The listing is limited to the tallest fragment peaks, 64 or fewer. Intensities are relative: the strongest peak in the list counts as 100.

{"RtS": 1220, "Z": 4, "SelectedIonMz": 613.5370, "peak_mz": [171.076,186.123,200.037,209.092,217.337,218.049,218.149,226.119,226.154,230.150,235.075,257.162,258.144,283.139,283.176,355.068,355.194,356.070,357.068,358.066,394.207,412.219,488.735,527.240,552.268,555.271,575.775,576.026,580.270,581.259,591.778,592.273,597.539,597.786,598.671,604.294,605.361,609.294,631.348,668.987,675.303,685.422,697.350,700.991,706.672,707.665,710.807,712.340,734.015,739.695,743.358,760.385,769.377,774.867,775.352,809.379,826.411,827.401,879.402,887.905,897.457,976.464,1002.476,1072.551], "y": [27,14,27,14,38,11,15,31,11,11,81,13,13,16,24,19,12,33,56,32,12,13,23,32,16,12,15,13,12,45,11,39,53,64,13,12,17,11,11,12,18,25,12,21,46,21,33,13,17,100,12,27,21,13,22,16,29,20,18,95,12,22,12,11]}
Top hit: SM[+15.9949]VNTKPEKAEEDSEEAREQK
Estimated probability: 99%
Molecular formula: C98H163N29O42S
Monoisotopic mass: 2450.1231 Da
Precursor error: -1.7 ppm
Explained intensity: 47%
Protein: Hsp90 co-chaperone Cdc37 (Cdc37, Q61081)
Residues: 128-148
Species: Mus musculus
Observed mass: 2450.119 Da
Peak assignments:
| m/z | ion |
|---|---|
| 171.076 | b2-CH4SO+ |
| 235.075 | b2+ |
| 257.162 | y2-H2O+ |
| 258.144 | y2-NH3+ |
| 355.194 | KPE internal |
| 488.735 | y8++ |
| 591.778 | y20++++ |
| 592.273 | y15+++ |
| 597.539 | p-CH4SO++++ |
| 597.786 | p-CH4SO++++ isotope |
| 631.348 | y5+ |
| 675.303 | y11++ |
| 706.672 | y18+++ |
| 710.807 | y12++ |
| 739.695 | y19+++ |
| 743.358 | y6-NH3+ |
| 760.385 | y6+ |
| 774.867 | y13++ |
| 879.402 | y15-NH3++ |
| 887.905 | y15++ |
| 976.464 | y8+ |
| 1002.476 | y17++ |

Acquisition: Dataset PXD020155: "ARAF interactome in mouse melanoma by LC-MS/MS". The sample is from Mus musculus. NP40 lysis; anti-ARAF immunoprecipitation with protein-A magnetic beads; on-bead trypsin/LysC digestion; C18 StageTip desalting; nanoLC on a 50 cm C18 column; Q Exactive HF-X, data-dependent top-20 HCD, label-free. Conditions of this sample: strain: NRAS-mutated mouse melanoma cells; material: cultured melanoma cells; medium: HAM F-12 with 10% fetal bovine serum; extract: anti-ARAF immunoprecipitation, on-bead tryptic digest. The digestion used trypsin. Data were collected with HCD fragmentation on Q Exactive HF-X.